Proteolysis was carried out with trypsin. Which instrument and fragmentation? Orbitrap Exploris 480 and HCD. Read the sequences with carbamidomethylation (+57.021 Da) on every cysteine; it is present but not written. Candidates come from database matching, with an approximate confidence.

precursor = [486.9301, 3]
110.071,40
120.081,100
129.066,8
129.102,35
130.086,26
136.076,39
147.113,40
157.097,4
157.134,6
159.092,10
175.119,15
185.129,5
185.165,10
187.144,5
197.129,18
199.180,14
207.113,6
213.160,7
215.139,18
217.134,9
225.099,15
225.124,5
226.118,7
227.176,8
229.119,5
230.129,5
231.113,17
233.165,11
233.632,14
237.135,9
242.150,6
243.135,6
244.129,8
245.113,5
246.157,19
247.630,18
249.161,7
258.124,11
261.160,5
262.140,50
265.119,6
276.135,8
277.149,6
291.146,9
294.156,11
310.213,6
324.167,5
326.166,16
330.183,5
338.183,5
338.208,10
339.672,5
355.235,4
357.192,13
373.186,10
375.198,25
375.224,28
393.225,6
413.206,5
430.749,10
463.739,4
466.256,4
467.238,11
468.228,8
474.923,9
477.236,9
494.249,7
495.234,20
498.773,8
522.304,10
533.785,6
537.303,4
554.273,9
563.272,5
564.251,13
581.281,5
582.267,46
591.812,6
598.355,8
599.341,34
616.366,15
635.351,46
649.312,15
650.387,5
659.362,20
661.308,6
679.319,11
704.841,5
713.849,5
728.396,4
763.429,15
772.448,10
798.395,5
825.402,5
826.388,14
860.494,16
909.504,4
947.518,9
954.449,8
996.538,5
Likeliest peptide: QFVHSPFQLLDK [0.99]
Theoretical neutral mass: 1457.7667 Da; Mass error: +1.2 ppm; Matched intensity: 58%; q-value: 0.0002; Termini: one end was not made by the enzyme; Order not fixed by the main ion series: Q1-F2, Q8-L9
Peak labels:
y1: 147.113
y2: 262.140
y3: 375.224
y5: 616.366
y6: 763.429
y7: 860.494
y7²⁺: 430.749
y8: 947.518
b2: 276.135
b3: 375.198
y1-H2O: 129.102
y1-NH3: 130.086
y2-H2O: 244.129
y2-NH3: 245.113
y5-H2O: 598.355
y5-NH3: 599.341
b2-H2O: 258.124
b3-H2O: 357.192
b4-H2O: 494.249
b4-NH3: 495.234
b4-H2O²⁺: 247.630
b5-H2O: 581.281
b5-NH3: 582.267
b5-H2O²⁺: 291.146
b6-NH3: 679.319
b6-H2O²⁺: 339.672
b7-H2O: 825.402
b7-NH3: 826.388
b7-H2O²⁺: 413.206
b8-NH3: 954.449
b8-H2O²⁺: 477.236
b9-H2O²⁺: 533.785
int LL-CO: 199.180
int HS: 225.099
int LL: 227.176
int LD: 229.119
int VH: 237.135
int QL: 242.150
int VHS: 324.167
int QLL: 355.235
int PFQ: 373.186
imm(H): 110.071
imm(F): 120.081